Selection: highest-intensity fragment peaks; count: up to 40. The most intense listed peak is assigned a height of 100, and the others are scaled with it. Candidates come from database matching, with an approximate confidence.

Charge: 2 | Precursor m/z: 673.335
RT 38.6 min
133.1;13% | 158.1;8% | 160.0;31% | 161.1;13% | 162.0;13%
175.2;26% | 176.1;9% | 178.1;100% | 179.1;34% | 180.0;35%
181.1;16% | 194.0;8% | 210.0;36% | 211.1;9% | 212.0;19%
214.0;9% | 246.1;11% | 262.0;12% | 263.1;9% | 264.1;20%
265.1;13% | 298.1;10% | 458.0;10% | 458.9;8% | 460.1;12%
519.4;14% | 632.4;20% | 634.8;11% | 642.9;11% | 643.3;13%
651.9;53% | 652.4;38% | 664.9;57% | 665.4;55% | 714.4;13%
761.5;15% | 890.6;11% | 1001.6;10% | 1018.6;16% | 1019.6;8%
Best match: [Carbamyl]-QRQEELC[Carbamidomethyl]LAR, probability 0.75 / none of these, probability 0.25
Peak assignments: 158.1 y1-NH3+ | 175.2 y1+ | 246.1 y2+ | 519.4 y4+ | 632.4 y5+ | 714.4 b5+ | 761.5 y6+ | 890.6 y7+ | 1001.6 y8-NH3+ | 1018.6 y8+ | 1019.6 y8+ isotope

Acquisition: Enzymatic digestion was performed using trypsin. Fragmented by HCD. Expect fragment mass errors of up to 0.5 m/z.